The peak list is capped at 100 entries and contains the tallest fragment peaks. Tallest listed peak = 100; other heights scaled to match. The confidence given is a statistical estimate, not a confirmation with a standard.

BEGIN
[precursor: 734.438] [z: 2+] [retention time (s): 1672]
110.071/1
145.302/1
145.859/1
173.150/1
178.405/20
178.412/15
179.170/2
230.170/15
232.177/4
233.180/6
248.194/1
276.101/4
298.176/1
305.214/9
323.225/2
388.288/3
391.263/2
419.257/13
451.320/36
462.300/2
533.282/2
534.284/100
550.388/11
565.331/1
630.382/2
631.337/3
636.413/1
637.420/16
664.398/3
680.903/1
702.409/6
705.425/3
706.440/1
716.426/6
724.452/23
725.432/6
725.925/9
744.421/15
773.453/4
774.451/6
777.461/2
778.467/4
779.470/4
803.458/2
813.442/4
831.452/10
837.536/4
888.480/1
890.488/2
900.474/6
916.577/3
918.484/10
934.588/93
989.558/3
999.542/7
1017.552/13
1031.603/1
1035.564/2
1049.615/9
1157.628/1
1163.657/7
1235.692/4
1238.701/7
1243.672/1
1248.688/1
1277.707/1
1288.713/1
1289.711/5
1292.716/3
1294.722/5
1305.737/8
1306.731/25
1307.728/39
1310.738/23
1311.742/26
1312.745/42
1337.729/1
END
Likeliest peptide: (tmtpro)-NDPLSSVK(tmtpro)
Estimated probability: 0.99
Mods: a TMTpro tag on the N-terminus and a TMTpro tag on K8; Chemical formula: C52[13C]14H112N12[15N]4O20; Bonds covered: 7 of 7; Source protein: GRIP and coiled-coil domain-containing protein 2 (GCC2, Q8IWJ2); Location: 940-947; Protein's organism: Homo sapiens; Residues whose order the peaks leave open: none
Ion assignments:
internal PLS: 298.176
cleaved tag: 305.214
a1: 391.263
b1: 419.257
y1: 451.320
b2: 534.284
y2: 550.388
b3: 631.337
y3: 637.420
y4-H2O: 706.440
a4: 716.426
y4: 724.452
prec-H2O++: 725.432
prec-NH3++: 725.925
b4: 744.421
a5: 803.458
b5-H2O: 813.442
b5: 831.452
y5: 837.536
a6: 890.488
b6-H2O: 900.474
y6-H2O: 916.577
b6: 918.484
y6: 934.588
a7: 989.558
b7-H2O: 999.542
b7: 1017.552
y7-H2O: 1031.603
y7: 1049.615

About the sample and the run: The sample is from Homo sapiens. The sample: strain: HCT116; material: cell lysate; extract: soluble fraction after 48-58 °C heat gradient; multiplexed treatments: water control, O-acetyl-ADP-ribose, ADP-ribose, nicotinamide, NAD, AMP (1 mM each). The protease used was trypsin. Setup: Orbitrap Fusion Lumos, HCD.